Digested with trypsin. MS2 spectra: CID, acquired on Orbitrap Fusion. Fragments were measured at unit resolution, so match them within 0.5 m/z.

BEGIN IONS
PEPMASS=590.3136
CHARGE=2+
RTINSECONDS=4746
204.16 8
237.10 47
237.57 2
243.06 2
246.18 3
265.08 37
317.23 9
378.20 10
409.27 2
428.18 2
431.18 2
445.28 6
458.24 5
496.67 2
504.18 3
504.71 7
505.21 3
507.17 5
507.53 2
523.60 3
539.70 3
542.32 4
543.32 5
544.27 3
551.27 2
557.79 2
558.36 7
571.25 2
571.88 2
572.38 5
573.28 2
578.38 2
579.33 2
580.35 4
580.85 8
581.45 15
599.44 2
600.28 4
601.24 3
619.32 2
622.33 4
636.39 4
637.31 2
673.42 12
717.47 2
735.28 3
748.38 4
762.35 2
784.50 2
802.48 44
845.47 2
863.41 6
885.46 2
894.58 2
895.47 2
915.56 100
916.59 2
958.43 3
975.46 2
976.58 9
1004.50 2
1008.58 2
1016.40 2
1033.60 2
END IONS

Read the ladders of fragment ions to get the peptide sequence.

The precursor sits at m/z 590.3136 with charge 2+, so the neutral mass is 1178.613 Da.

y ions, from the C-terminus, starting at water plus a proton (19.018):
y2 204.16: +185.14 = a gap (could be A + N, or G + K/Q, in either order)
y3 317.23: +113.07 = L/I
y4 445.28: +128.05 = K/Q
y5 558.36: +113.08 = L/I
y6 673.42: +115.06 = D
y7 802.48: +129.06 = E
y8 915.56: +113.08 = L/I
The whole peptide (MH+) lies 264.06 above the last y ion, matching a gap (could be T + Y, in either order)

b ladder, starting at 1.007 for a proton, read from the N-terminus:
b2 265.08: +264.07 = a gap (could be T + Y, in either order)
b3 378.20: +113.12 = L/I
b4 507.17: +128.97 = E
b5 622.33: +115.16 = D
b6 735.28: +112.95 = L/I
b7 863.41: +128.13 = K/Q
b8 976.58: +113.17 = L/I
b9 1033.60: +57.02 = G
The gap from the last b ion to the whole peptide (MH+, less water) is 128.01, which corresponds to K/Q

These steps get as far as {264.07}LEDL(K/Q)LG(K/Q), leaving the gaps open. I and L are not distinguished.

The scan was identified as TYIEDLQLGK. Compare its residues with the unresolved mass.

Gap 264.07 -> TY (264.111)
The whole peptide comes to 1178.618 Da, against 1178.613 measured.

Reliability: 0.99
Peak annotations:
204.16,y2
317.23,y3
445.28,y4
558.36,y5
673.42,y6
802.48,y7
915.56,y8
458.24,y8^2
265.08,b2
378.20,b3
507.17,b4
622.33,b5
735.28,b6
863.41,b7
976.58,b8
1033.60,b9
717.47,b6-H2O
958.43,b8-H2O
237.10,a2
581.45,parent-H2O^2
916.59,y8 13C